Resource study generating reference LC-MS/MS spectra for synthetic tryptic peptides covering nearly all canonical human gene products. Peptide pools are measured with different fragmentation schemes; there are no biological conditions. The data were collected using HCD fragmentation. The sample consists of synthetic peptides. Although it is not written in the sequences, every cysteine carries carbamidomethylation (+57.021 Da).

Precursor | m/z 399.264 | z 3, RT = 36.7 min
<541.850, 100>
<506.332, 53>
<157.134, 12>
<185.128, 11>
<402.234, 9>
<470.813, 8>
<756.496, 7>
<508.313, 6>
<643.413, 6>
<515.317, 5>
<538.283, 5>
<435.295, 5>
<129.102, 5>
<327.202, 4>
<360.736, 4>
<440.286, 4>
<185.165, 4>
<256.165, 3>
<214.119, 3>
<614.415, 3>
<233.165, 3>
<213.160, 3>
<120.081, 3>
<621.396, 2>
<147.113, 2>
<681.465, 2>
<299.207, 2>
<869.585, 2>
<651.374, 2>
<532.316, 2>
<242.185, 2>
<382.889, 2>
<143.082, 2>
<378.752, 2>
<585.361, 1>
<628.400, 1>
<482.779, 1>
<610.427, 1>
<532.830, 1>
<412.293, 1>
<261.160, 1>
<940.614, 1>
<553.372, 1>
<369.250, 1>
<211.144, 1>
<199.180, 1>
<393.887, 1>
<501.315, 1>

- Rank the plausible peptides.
  IAAAILKIPSAK
Posterior probability: 0.99

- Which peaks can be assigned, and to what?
  129.102 y1-H2O, 143.082 internal-AA, 147.113 y1, 157.134 a2, 185.128 b2, 211.144 internal-IP, 214.119 internal-AAA, 242.185 internal-LK, 256.165 b3, 299.207 a4, 327.202 b4, 369.250 internal-AAIL, 378.752 y7²⁺, 402.234 y4, 412.293 a5, 435.295 y8²⁺, 440.286 b5, 470.813 y9²⁺, 506.332 y10²⁺, 515.317 y5, 541.850 y11²⁺, 553.372 b6, 643.413 y6, 681.465 b7, 756.496 y7, 869.585 y8, 940.614 y9

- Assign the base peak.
  m/z 541.850 represents y11²⁺, namely the last 11 residues (AAAILKIPSAK), charge 2+.

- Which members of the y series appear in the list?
  y1, y4, y5, y6, y7, y8, y9, y10 and y11.

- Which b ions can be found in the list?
  b2, b3, b4, b5, b6 and b7.

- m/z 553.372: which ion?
  That peak, m/z 553.372, is b6: the first 6 residues (IAAAIL), charge 1+.